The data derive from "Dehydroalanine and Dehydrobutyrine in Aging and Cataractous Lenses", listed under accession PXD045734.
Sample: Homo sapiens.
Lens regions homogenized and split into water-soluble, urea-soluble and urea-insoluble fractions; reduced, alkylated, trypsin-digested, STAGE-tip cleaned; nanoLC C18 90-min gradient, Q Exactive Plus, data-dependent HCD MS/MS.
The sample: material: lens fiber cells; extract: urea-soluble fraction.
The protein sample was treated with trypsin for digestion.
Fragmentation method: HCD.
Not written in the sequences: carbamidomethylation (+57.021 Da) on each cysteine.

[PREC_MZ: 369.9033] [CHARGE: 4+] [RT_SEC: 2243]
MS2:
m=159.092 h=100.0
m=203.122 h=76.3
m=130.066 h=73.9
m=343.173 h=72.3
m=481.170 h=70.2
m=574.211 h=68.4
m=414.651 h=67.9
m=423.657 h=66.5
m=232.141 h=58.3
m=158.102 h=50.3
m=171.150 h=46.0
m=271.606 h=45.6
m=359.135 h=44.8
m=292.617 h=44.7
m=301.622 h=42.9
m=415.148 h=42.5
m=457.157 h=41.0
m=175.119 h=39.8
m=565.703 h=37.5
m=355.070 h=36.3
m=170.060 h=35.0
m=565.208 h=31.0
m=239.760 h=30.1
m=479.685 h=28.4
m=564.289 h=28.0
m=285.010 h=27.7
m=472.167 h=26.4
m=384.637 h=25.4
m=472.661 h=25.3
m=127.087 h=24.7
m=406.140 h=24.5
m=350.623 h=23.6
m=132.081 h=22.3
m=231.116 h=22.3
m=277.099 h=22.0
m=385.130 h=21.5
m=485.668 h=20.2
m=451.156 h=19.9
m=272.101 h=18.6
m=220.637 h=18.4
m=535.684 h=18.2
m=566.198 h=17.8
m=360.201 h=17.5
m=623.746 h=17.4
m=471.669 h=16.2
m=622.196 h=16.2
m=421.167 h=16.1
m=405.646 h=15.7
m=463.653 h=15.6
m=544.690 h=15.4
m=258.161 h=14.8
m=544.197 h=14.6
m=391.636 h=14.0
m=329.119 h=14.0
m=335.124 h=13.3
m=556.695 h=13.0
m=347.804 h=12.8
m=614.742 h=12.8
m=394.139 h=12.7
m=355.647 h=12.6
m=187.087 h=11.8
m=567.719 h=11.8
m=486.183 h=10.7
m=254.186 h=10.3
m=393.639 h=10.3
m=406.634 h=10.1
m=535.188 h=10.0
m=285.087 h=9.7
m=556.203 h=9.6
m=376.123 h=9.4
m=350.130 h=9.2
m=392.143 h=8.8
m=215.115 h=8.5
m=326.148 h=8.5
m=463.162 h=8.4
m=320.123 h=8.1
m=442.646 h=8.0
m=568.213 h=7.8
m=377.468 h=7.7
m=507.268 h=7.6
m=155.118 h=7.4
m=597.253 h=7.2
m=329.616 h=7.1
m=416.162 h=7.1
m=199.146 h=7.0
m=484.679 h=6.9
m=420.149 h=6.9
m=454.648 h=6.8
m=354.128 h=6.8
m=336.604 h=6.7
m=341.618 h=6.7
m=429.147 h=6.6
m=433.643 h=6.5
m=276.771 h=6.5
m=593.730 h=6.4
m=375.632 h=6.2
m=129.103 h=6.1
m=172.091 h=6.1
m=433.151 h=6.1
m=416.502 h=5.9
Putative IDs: {"MVVWDEDGFQGR plus a calcium ion in place of two protons (+37.947 Da), site not determined": "90%"}
Organism: Homo sapiens
Annotated peaks: 175.119: y1; 232.141: y2; 360.201: y3; 507.268: y4; 564.289: y5; 359.135: y6^2; 423.657: y7^2; 481.170: y8^2; 574.211: y9^2; 623.746: y10^2; 231.116: b2; 215.115: y2-17; 343.173: y3-17; 172.091: y3-17^2; 350.130: y6-18^2; 350.623: y6-17^2; 414.651: y7-18^2; 415.148: y7-17^2; 472.167: y8-18^2; 472.661: y8-17^2; 565.208: y9-18^2; 614.742: y10-18^2; 203.122: a2; 171.150: int. VV-28; 199.146: int. VV; 159.092: imm(W)